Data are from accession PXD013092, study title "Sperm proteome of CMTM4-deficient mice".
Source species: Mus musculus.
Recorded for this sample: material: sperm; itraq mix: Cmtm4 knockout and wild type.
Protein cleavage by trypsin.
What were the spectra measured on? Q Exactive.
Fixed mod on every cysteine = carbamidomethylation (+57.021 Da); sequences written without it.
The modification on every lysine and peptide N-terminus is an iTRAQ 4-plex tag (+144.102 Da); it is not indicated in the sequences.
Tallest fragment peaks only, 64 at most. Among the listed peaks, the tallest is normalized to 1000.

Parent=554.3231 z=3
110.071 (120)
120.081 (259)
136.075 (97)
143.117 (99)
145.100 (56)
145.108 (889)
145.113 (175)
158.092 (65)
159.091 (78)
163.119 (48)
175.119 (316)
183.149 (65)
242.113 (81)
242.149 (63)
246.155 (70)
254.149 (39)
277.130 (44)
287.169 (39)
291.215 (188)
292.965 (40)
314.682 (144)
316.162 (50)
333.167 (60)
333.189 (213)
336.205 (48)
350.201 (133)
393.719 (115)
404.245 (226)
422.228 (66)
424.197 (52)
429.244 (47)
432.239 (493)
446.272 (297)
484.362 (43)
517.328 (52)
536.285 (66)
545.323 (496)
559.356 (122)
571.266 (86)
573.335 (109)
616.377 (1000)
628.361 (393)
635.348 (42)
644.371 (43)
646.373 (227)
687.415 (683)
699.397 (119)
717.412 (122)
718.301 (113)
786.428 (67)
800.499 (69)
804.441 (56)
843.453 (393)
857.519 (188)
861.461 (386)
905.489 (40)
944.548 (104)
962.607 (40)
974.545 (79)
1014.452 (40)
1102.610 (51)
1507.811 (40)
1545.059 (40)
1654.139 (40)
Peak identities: 145.11 [cleaved tag]; 158.09 [y1-NH3]; 175.12 [y1]; 242.15 [internal GLA]; 246.16 [y2]; 316.16 [y3-NH3]; 333.19 [y3]; 404.25 [a3]; 429.24 [y4-NH3]; 432.24 [b3]; 446.27 [y4]; 517.33 [a4]; 545.32 [b4]; 559.36 [y5]; 616.38 [y6]; 628.36 [b5-H2O]; 646.37 [b5]; 687.42 [y7]; 699.40 [b6-H2O]; 717.41 [b6]; 786.43 [b7-H2O]; 800.50 [y8]; 804.44 [b7]; 843.45 [b8-H2O]; 857.52 [y9]; 861.46 [b8]; 944.55 [y10]; 974.55 [b9]; 1102.61 [b11]
Top candidate: MGVITASGLAGLLSAR, probability 99%
Formula: C69[13C]3H129N20[15N]O21S
Calculated mass: 1659.9464 Da
Intensity explained: 72%
Cleavages seen: 13 of 15
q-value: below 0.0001
Protein match: MICOS complex subunit Mic27 (Apool, Q78IK4)
Protein positions: 115-130
Organism: Mus musculus
Precursor neutral mass: 1659.947 Da